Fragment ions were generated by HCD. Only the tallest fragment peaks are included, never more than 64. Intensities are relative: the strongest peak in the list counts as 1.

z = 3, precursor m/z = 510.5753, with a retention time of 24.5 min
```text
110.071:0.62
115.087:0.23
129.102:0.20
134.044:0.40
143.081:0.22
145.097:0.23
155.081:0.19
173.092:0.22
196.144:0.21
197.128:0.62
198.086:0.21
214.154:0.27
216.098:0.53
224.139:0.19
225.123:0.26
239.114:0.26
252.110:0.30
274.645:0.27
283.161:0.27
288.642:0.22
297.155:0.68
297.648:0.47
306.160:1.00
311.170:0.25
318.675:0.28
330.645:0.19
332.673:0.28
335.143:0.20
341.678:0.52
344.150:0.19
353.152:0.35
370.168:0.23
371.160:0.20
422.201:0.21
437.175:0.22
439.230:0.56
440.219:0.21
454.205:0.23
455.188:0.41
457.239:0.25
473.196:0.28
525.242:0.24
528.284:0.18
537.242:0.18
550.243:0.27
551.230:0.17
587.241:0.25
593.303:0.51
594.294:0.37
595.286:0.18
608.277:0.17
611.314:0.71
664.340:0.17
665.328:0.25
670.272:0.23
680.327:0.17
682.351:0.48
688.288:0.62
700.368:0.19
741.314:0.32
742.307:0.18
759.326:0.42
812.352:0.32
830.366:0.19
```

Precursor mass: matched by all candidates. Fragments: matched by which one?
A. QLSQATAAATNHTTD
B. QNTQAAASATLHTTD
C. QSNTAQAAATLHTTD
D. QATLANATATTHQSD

Answer A: QLSQATAAATNHTTD. Matches among the b and y ions: 10 for A, 3 for B, 3 for C and 4 for D.

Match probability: 99%
Peak labels: immonium H 110.07; int(AA-CO) 115.09; y1 134.04; int(AA) 143.08; int(AT-CO) 145.10; int(AT-H2O) 155.08; int(AT) 173.09; int(SQ-H2O) 198.09; a2 214.15; int(SQ) 216.10; b2-H2O 224.14; b2-NH3 225.12; int(HT) 239.11; int(NH) 252.11; b3-H2O 311.17; y7-H2O++ 371.16; b4-H2O 439.23; b4-NH3 440.22; int(TNHT) 454.21; y4-H2O 455.19; b4 457.24; y4 473.20; b5 528.28; y11++ 537.24; y5 587.24; b6-H2O 611.31; y6-H2O 670.27; b7-H2O 682.35; y6 688.29; b7 700.37; y7-H2O 741.31; y7-NH3 742.31; y7 759.33; y8-H2O 812.35; y8 830.37